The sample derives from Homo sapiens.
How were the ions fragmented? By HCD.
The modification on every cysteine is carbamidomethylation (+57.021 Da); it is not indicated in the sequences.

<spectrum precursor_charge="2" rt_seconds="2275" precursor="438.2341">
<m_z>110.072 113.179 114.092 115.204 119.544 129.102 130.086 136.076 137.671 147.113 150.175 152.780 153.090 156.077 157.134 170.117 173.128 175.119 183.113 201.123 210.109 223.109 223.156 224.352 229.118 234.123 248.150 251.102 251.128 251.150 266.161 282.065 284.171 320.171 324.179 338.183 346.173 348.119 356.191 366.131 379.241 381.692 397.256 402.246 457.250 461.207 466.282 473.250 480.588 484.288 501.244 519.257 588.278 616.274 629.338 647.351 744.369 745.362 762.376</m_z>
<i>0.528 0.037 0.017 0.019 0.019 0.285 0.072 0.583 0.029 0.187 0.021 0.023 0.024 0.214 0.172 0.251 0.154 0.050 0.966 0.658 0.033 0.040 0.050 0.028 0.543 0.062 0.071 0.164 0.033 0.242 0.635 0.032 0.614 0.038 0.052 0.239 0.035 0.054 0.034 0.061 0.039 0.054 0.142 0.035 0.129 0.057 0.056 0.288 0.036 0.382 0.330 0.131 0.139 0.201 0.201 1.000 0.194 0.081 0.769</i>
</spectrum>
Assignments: 147.113 is y1, 284.171 is y2, 397.256 is y3, 484.288 is y4, 647.351 is y5, 324.179 is y5^2+, 762.376 is y6, 381.692 is y6^2+, 229.118 is b2, 129.102 is y1-H2O, 130.086 is y1-NH3, 266.161 is y2-H2O, 466.282 is y4-H2O, 629.338 is y5-H2O, 744.369 is y6-H2O, 461.207 is b4-H2O, 201.123 is a2, 223.109 is internal YS-CO, 223.156 is internal LH-CO, 251.102 is internal YS, 251.150 is internal LH, 320.171 is internal SLH-H2O, 338.183 is internal SLH, 348.119 is internal DYS-H2O, 366.131 is internal DYS, 501.244 is internal YSLH, 110.072 is H immonium, 136.076 is Y immonium
Candidate: LDYSLHK, 0.99
Mods: none
Theoretical neutral mass: 874.4549 Da
Matched intensity: 71%
Bonds covered: 6 of 6
Protein match: Protein canopy homolog 3 (CNPY3, Q9BT09)
Residues: 108-114
Taxon: Homo sapiens
Measured neutral mass: 874.454 Da
Residues whose order the peaks leave open: none